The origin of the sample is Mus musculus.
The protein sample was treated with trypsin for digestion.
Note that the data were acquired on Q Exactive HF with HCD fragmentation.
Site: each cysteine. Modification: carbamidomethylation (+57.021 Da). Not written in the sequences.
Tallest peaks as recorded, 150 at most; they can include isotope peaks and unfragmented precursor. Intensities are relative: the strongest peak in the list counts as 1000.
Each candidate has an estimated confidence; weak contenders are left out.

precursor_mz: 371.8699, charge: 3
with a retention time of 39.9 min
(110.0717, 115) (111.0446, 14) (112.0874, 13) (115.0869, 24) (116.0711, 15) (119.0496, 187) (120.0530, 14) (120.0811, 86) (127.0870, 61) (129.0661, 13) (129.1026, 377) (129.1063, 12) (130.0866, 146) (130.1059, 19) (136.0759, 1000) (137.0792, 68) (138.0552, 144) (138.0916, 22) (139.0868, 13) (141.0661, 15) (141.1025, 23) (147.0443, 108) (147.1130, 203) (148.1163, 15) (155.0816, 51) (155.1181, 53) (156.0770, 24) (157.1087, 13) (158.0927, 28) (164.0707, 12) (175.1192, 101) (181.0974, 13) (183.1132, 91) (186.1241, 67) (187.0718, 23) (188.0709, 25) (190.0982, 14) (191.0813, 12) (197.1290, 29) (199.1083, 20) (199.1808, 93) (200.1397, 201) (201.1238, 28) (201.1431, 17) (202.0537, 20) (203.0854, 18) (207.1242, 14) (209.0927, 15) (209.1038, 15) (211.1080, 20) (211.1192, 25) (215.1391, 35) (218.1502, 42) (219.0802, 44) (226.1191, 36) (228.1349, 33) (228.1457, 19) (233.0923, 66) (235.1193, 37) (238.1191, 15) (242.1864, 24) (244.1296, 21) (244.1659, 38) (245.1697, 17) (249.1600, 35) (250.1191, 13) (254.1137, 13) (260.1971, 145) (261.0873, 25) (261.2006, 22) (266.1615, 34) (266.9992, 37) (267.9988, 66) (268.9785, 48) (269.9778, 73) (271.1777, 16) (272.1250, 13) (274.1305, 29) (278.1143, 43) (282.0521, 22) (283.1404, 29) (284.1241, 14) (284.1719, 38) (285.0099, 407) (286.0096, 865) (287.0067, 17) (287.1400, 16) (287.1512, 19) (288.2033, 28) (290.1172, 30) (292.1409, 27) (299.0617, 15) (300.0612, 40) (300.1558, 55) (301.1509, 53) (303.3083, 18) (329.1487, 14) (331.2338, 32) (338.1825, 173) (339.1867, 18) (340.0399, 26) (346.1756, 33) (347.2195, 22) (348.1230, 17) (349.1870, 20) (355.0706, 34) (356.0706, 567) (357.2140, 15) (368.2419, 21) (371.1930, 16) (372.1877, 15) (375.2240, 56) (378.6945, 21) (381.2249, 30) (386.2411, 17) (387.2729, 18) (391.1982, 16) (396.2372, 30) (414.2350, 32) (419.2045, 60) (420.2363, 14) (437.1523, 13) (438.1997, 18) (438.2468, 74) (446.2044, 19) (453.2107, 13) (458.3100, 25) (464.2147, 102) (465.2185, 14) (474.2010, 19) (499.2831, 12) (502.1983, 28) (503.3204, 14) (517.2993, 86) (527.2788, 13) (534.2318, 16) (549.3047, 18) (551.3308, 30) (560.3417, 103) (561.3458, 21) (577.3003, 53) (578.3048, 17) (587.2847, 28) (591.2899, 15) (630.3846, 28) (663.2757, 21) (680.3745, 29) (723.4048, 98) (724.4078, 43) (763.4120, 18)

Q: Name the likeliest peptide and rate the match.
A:
1. YNLYGKDLK (confident, 99%)

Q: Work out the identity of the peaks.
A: y1-H2O at 129.1026, y1-NH3 at 130.0866, y1-H2O 13C at 130.1059, Y immonium at 136.0759, Y immonium 13C at 137.0792, y1 at 147.1130, y1 13C at 148.1163, y2-H2O at 242.1864, a2 at 250.1191, y2 at 260.1971, b2-NH3 at 261.0873, y2 13C at 261.2006, b2 at 278.1143, internal GKD at 301.1509, internal YGK at 349.1870, y3-H2O at 357.2140, y3 at 375.2240, b3 at 391.1982, internal GKDL at 414.2350, internal YGKD at 464.2147, internal YGKD 13C at 465.2185, y4 at 503.3204, y5 at 560.3417, y5 13C at 561.3458, y6 at 723.4048, y6 13C at 724.4078
Likely co-fragmented peptide: AM(+15.99)AM(+15.99)ELGPHK/3 at m/z 372.85, with b2 at 219.0802, y2 at 284.1719, b3 at 290.1172, y3 at 381.2249, b4 at 437.1523, y4 at 438.2468, y5 at 551.3308, y6 at 680.3745